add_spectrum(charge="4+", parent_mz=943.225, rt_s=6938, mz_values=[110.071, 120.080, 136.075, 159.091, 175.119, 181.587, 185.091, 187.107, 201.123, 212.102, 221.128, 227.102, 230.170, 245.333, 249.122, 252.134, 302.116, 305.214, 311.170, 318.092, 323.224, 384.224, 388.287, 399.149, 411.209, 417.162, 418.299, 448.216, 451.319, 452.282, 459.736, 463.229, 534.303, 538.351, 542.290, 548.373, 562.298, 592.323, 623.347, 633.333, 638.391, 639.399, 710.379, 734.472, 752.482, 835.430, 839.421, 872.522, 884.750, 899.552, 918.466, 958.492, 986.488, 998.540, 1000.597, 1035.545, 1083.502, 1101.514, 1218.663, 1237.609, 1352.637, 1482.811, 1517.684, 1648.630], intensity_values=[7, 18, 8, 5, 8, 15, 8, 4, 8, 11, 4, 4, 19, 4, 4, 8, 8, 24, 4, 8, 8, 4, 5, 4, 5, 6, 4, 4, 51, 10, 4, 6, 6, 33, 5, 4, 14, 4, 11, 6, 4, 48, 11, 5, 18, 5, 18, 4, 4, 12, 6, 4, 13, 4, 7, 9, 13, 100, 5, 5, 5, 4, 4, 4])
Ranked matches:
#1 (tmtpro)-FGNSEFDPPGPNVATTTVSDDVSMTFITSK(tmtpro)	high, 90%
Mods: a TMTpro tag on the N-terminus and a TMTpro tag on K30; Elemental formula: C154[13C]14H259N35[15N]4O56S; Monoisotopic mass: 3768.8690 Da; Bond coverage: 14 of 29; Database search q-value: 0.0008; Precursor neutral mass: 3768.871 Da
Peak assignments:
1101.514 b7
451.319 y1
639.399 y3
538.351 y2
305.214 whole tag
120.080 imm. F
752.482 y4
839.421 b5
562.298 PPGPNV internal
1083.502 b7-H2O
986.488 b6
899.552 y5
623.347 b3
212.102 PN internal
710.379 b4
452.282 b1
252.134 PPG internal
201.123 TV internal
318.092 SDD internal
1000.597 y6
463.229 PPGPN internal
417.162 VSDD internal
1352.637 b10
734.472 y4-H2O
1218.663 y8
958.492 a6
249.122 TF internal
311.170 PNV internal
187.107 VS internal
221.128 TF-CO internal

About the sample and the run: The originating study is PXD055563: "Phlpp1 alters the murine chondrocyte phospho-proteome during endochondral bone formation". The sample material stems from Mus musculus. Digestion was done with trypsin. Source instrument: Orbitrap Fusion Lumos.